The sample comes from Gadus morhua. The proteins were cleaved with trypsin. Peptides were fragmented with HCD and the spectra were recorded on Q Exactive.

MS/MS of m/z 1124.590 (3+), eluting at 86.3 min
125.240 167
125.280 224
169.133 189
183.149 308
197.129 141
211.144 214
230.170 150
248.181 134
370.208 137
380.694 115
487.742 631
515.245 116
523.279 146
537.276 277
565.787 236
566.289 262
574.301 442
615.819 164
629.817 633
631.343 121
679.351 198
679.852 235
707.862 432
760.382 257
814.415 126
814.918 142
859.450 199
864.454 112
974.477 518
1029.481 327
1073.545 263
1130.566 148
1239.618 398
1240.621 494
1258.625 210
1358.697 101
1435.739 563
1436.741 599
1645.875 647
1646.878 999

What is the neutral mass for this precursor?
Result 3370.748 Da; calc: (m/z − 1.00728) × 3.

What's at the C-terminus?
Arginine (R).

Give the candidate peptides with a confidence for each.
(tmt)-YTHEVDVGQVGVNVPIPVPLPMFSFTGSR (near certain)

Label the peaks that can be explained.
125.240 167 ?
125.280 224 ?
169.133 189 int VP-28
183.149 308 int PI-28
197.129 141 int VP
211.144 214 int PI
230.170 150 cleaved tag
248.181 134 ?
370.208 137 int VGVN
380.694 115 b4^2
487.742 631 b6^2
515.245 116 y9^2
523.279 146 ?
537.276 277 b7^2
565.787 236 b8^2
566.289 262 b8^2 M+1
574.301 442 ?
615.819 164 ?
629.817 633 b9^2
631.343 121 b3
679.351 198 b10^2
679.852 235 b10^2 M+1
707.862 432 b11^2
760.382 257 b4
814.415 126 b13^2
814.918 142 b13^2 M+1
859.450 199 b5
864.454 112 y16-17^2
974.477 518 b6
1029.481 327 y9
1073.545 263 b7
1130.566 148 b8
1239.618 398 y11
1240.621 494 b9-18
1258.625 210 b9
1358.697 101 ?
1435.739 563 y13
1436.741 599 y13 M+1
1645.875 647 y15
1646.878 999 y15 M+1